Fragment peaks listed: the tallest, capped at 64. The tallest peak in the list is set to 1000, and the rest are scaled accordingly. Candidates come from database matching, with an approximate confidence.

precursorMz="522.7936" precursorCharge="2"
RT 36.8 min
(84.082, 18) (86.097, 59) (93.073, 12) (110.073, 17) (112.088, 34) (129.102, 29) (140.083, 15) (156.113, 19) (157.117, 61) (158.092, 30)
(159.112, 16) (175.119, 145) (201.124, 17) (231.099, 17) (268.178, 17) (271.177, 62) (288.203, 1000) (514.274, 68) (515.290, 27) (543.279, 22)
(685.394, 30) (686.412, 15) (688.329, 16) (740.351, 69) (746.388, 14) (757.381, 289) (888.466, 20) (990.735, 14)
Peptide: RKEEVDLR
Probability correct: 0.99
Backbone bonds with an ion: 4 of 7
Species: Streptococcus pneumoniae
Precursor neutral mass: 1043.573 Da
Stretches of unproven order: K2-E4, V5-D6
Assigned peaks:
Imm-K-17	84.082
Imm-L/I	86.097
Imm-R-17	112.088
y1-17	158.092
y1	175.119
b2-17	268.178
y2-17	271.177
y2	288.203
parent-17^2	514.274
a4	515.290
b4	543.279
b6-17	740.351
b6	757.381
y7	888.466

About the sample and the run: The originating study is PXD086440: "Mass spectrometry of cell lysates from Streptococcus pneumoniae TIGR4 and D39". The study's record names Streptococcus pneumoniae TIGR4 and Streptococcus pneumoniae D39. Proteolysis: trypsin. MS instrument: Q Exactive HF.